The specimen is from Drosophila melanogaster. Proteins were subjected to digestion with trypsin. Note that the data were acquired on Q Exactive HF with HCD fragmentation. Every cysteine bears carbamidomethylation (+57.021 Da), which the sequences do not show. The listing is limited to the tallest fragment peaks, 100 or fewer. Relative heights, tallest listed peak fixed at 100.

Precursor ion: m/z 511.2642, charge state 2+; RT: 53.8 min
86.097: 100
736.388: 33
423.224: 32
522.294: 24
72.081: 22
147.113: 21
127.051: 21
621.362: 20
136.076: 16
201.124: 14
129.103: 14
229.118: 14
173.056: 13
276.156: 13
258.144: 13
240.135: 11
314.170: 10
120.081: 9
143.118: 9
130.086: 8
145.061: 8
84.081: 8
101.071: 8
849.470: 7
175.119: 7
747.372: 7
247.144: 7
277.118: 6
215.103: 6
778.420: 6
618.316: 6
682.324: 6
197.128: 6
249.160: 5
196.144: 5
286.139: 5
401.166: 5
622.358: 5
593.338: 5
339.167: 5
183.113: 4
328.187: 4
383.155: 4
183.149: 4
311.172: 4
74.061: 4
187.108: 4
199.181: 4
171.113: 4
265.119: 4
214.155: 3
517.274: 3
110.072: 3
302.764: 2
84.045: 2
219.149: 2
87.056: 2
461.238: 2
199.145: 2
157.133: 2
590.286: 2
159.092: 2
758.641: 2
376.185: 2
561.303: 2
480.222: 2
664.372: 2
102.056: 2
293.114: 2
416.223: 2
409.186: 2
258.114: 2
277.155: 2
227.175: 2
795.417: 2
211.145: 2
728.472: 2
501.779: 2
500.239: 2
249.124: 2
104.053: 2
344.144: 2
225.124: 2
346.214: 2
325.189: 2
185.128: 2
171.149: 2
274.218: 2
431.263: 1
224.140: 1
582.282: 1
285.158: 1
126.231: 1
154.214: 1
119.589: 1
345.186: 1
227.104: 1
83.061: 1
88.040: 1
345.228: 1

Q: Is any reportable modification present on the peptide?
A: No, there is none to report.

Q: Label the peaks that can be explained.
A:
y1 +K 147.113
y2 +E 276.156
y3 +F 423.224
y4 +V 522.294
y5 +V 621.362
y6 +D 736.388
y7 +L 849.470
b2 +GD 173.056
b3 +L 286.139
b4 +D 401.166
b5 +V 500.239
y1-H2O 129.103
y1-NH3 130.086
b4-H2O 383.155
a2 145.061
a3 258.144
internal VV-CO 171.149
internal DV-CO 187.108
internal VV 199.145
internal DL-CO 201.124
internal DV 215.103
internal VF-CO 219.149
internal DL 229.118
internal VF 247.144
internal FE-CO 249.124
internal FE 277.118
internal DVV 314.170
internal LDV 328.187
internal DLD 344.144
internal VVF 346.214
internal VFE 376.185
internal DVVF 461.238
immonium V 72.081
immonium E-H2O 84.045
immonium K-NH3 84.081
immonium L/I 86.097
immonium D 88.040
immonium E 102.056
immonium F 120.081

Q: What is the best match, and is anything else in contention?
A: GDLDVVFEK, 99%

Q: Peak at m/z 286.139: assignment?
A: The peak at m/z 286.139 belongs to b3, i.e. the first 3 residues (GDL), charge 1+.

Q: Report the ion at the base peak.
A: The annotation at m/z 86.097 is immonium L/I, which stands for the immonium ion of leucine or isoleucine.